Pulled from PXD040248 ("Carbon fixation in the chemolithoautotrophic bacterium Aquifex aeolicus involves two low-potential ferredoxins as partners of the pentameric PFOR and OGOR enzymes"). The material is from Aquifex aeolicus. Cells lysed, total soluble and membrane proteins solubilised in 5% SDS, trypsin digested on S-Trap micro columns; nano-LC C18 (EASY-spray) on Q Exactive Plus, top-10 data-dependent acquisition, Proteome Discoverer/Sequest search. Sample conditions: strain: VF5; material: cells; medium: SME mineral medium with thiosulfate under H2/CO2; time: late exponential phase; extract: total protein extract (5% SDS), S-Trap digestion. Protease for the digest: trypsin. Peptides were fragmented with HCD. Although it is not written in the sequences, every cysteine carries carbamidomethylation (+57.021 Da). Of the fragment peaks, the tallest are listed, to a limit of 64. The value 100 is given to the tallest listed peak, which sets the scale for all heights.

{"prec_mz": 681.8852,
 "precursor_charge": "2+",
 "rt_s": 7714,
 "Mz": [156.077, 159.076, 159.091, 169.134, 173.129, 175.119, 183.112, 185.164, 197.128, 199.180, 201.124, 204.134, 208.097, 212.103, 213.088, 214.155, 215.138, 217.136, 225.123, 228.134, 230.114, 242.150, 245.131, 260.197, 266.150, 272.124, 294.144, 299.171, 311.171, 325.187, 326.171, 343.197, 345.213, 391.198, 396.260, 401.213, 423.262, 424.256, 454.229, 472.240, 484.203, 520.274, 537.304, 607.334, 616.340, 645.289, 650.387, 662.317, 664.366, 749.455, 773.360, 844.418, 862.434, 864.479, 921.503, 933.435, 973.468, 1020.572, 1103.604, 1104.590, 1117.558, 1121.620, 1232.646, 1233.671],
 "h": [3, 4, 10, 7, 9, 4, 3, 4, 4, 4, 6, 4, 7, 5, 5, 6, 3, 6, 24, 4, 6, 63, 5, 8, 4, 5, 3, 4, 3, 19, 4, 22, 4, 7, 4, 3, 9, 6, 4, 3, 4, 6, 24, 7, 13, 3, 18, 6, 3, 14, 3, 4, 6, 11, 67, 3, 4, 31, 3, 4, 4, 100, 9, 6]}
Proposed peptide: IQTVGDVINYLK (very strong, 99%)
Mods: none; Elemental formula: C62H103N15O19; From protein: Acyl carrier protein (acpP, O67611); Observed mass: 1361.756 Da
Assignments: y2 at 260.20, y3 at 423.26, y4 at 537.30, y5 at 650.39, y6 at 749.46, y7 at 864.48, y8 at 921.50, y9 at 1020.57, y10 at 1121.62, b2 at 242.15, b3 at 343.20, y4-17 at 520.27, y10-18 at 1103.60, y10-17 at 1104.59, y11-17 at 1232.65, y11-18(2+) at 616.34, b2-17 at 225.12, b3-18 at 325.19, b3-17 at 326.17, b4-18 at 424.26, a2 at 214.16, internal TV-28 at 173.13, internal TV-18 at 183.11, internal TV at 201.12, internal QT-18 at 212.10, internal IN at 228.13, internal QT at 230.11, internal VGD at 272.12, internal INY at 391.20